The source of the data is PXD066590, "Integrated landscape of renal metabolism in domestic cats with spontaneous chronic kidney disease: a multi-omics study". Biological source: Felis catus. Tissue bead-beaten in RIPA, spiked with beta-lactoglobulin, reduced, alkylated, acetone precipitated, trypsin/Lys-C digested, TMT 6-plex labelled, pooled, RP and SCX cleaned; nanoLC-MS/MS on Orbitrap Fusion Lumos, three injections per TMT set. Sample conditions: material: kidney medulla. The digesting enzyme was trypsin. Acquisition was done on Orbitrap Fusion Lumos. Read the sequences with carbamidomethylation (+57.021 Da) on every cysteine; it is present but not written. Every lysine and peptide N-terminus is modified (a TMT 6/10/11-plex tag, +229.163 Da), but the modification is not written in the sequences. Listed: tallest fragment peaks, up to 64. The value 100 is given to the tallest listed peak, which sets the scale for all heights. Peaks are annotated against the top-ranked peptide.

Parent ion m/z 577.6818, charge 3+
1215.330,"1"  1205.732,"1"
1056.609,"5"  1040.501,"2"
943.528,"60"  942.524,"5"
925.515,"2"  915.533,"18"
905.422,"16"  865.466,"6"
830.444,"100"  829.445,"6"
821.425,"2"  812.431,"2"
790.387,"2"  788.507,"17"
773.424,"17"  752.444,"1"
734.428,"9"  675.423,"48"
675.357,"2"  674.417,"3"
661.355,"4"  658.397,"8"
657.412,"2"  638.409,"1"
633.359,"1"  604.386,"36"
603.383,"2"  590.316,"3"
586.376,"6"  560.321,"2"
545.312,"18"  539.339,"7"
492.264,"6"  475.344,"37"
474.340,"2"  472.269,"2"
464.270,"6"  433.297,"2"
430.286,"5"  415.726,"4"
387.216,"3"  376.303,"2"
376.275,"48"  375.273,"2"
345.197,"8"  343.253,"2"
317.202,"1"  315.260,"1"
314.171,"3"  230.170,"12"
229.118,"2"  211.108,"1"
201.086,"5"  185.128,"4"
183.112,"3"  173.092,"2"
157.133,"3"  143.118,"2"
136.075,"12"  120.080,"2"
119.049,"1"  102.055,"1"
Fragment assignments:
- imm. E, 102.055
- int(IA-CO), 157.133
- int(AE-CO), 173.092
- int(IA), 185.128
- int(AE), 201.086
- int(LD), 229.118
- cleaved tag, 230.170
- int(IAE), 314.171
- b1, 317.202
- y1, 376.275
- b2, 430.286
- y2, 475.344
- b3, 545.312
- y3-H2O, 586.376
- y3, 604.386
- y4-H2O, 657.412
- b4, 658.397
- y4, 675.423
- b5, 773.424
- y5, 788.507
- b6-H2O, 812.431
- b6, 830.444
- a7, 915.533
- b7-H2O, 925.515
- b7, 943.528
- b8, 1056.609
Shortlist:
#1 SLDLDGIIAEVK	99%
Calculated mass: 1730.0231 Da
Mass error: +0.2 ppm
Share of listed intensity explained: 77%
Cleavages seen: 11 of 11
Order taken from the database: none